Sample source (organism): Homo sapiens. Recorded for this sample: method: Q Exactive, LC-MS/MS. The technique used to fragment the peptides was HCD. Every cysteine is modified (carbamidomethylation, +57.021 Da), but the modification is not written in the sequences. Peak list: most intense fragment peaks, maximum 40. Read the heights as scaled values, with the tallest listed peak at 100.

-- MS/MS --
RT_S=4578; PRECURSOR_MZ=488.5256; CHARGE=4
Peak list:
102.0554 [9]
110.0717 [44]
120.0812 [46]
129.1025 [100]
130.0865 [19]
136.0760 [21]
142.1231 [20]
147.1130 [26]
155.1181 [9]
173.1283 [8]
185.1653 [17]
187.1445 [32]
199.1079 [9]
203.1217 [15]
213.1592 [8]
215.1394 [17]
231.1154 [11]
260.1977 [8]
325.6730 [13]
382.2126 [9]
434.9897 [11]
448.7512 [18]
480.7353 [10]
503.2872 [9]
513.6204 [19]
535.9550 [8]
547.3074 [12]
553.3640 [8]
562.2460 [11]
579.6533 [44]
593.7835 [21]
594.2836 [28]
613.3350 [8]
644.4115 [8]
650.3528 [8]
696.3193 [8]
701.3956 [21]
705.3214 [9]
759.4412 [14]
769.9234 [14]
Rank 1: LTPTHYLTKHDVERLK (confident)
Formula: C88H143N25O25; Mass error: +2.4 ppm; Bond coverage: 10 of 15; Protein match: Dolichyl-diphosphooligosaccharide--protein glycosyltransferase subunit 2 (RPN2, P04844); Position in protein: 23-38; Precursor neutral mass: 1950.073 Da; Order not shown by the fragments: Y6-K9, V12-R14
Explained peaks: 102.0554 is imm(E) | 110.0717 is imm(H) | 129.1025 is y1-H2O+ | 130.0865 is y1-NH3+ | 136.0760 is imm(Y) | 147.1130 is y1+ | 187.1445 is a2+ | 199.1079 is internal-TP | 215.1394 is b2+ | 260.1977 is y2+ | 434.9897 is y14++++ | 448.7512 is y7++ | 513.6204 is y12+++ | 547.3074 is y13+++ | 579.6533 is y14+++ | 613.3350 is y15+++ | 644.4115 is y5+ | 701.3956 is y11++ | 759.4412 is y6+ | 769.9234 is y12++